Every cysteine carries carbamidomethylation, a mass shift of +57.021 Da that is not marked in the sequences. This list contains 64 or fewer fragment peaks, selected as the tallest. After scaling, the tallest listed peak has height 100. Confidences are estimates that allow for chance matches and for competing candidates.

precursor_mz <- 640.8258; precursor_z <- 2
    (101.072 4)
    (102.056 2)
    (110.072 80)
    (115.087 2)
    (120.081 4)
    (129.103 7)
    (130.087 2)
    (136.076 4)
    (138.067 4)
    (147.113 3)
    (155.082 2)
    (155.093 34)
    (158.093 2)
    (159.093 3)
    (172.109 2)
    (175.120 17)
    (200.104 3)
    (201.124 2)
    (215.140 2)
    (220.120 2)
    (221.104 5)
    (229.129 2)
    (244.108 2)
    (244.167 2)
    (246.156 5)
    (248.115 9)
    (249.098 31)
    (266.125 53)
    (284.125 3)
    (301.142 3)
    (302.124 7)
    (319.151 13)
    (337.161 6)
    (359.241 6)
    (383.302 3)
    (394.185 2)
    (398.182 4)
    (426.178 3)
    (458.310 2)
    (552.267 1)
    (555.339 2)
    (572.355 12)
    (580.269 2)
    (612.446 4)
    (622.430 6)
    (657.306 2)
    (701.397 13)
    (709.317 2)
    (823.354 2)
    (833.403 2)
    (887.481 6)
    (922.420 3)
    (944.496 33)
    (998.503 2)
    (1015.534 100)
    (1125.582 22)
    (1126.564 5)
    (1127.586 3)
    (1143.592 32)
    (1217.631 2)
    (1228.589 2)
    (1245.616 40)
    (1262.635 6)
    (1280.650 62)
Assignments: {"y_1 +R": 175.12, "y_2 +A": 246.16, "y_3 +L": 359.24, "y_4 +V": 458.31, "y_5 +N": 572.36, "y_6 +E": 701.40, "y_7 +W": 887.48, "y_8 +G": 944.50, "y_9 +A": 1015.53, "y_10 +Q": 1143.59, "b_2 +HQ": 266.13, "b_3 +A": 337.16, "b_4 +G": 394.19, "b_5 +W": 580.27, "b_6 +E": 709.32, "b_7 +N": 823.35, "b_8 +V": 922.42, "y_1-NH3": 158.09, "y_2-NH3": 229.13, "y_9-NH3": 998.50, "y_10-H2O": 1125.58, "y_10-NH3": 1126.56, "b_2-H2O": 248.12, "b_2-NH3": 249.10, "b_3-H2O": 319.15, "a_5": 552.27, "prec": 1280.65, "int. QA-CO": 172.11, "int. QA": 200.10, "int. GW": 244.11, "Imm-Q": 101.07, "Imm-E": 102.06, "Imm-H": 110.07, "Imm-W": 159.09}
Call: HQAGWENVLAR
Confidence: very high
PTMs: none; Formula: C56H85N19O16; Theoretical neutral mass: 1279.6422 Da; Error: -4.0 ppm; Cleavages seen: 10 of 10; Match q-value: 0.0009; Protein: Saccharopine dehydrogenase [NAD(+), L-lysine-forming] (SMACR_02849, A0A8S8ZV45); Residues: 213-223; Taxon: Sordaria macrospora; Residues whose order the peaks leave open: none

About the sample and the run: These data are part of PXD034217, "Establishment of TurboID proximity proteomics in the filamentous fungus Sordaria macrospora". The sample is from Sordaria macrospora. Experimental condition: material: mycelium; medium: Sordaria Westergaard's medium with 50 nM biotin and 40 mg/L arginine; time: 4 days growth; treatment: biotin boost 10 µM, 30 min; extract: biotin affinity purification (Strep-Tactin). The proteins underwent trypsin digestion. These spectra were measured on Q Exactive HF. Fragment peaks have been charge-reduced to 1+ wherever their charge could be determined.